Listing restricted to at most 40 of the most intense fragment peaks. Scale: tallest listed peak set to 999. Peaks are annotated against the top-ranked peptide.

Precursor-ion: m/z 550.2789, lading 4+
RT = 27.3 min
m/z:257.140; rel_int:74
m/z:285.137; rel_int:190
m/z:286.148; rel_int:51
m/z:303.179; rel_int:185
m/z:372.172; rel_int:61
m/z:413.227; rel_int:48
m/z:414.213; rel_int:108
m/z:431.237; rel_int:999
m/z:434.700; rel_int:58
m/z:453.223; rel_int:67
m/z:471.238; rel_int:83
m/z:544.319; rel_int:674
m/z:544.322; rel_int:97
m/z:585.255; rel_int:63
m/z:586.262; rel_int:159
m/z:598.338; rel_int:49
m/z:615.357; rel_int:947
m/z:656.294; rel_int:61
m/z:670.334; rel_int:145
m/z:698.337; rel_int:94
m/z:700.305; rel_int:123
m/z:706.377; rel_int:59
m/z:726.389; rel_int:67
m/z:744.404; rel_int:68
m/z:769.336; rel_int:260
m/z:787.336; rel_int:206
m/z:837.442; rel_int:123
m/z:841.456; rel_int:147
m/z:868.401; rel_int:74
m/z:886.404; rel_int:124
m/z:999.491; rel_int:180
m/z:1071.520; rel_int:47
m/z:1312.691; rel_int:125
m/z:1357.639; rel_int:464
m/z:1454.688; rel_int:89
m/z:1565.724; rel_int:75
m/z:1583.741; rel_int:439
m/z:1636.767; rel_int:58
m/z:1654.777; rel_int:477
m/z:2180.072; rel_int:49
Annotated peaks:
m/z 257.140: a2+
m/z 285.137: b2+
m/z 286.148: y2-NH3+
m/z 303.179: y2+
m/z 372.172: b3+
m/z 413.227: y3-H2O+
m/z 414.213: y3-NH3+
m/z 431.237: y3+
m/z 434.700: b9-H2O++
m/z 453.223: b13+++
m/z 471.238: b4+
m/z 544.319: y4+
m/z 586.262: b5+
m/z 598.338: y5-NH3+
m/z 615.357: y5+
m/z 700.305: b7+
m/z 706.377: y12++
m/z 726.389: y6-H2O+
m/z 744.404: y6+
m/z 769.336: b8-H2O+
m/z 787.336: b8+
m/z 841.456: y7+
m/z 868.401: b9-H2O+
m/z 886.404: b9+
m/z 999.491: b10+
m/z 1071.520: y9+
m/z 1312.691: y11+
m/z 1357.639: b13+
m/z 1454.688: b14+
m/z 1565.724: b15-H2O+
m/z 1583.741: b15+
m/z 1636.767: b16-H2O+
m/z 1654.777: b16+
Likeliest peptide: HFSVDGGSVLKDDPEAIQQR
Probability: 99%
Formula: C94H148N28O33
Monoisotopic mass: 2197.0764 Da
Precursor mass error: +4.6 ppm
Bond coverage: 15 of 19
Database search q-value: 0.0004
Organism: Trypanosoma brucei
Observed mass: 2197.086 Da
Stretches of unproven order: H1-F2, Q19-R20

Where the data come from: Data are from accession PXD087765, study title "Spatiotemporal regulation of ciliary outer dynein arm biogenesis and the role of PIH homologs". This one is from Trypanosoma brucei. Conditions of this sample: genotype: PIH1D1 RNAi knockdown. Protease: trypsin. Data were collected on TripleTOF 5600.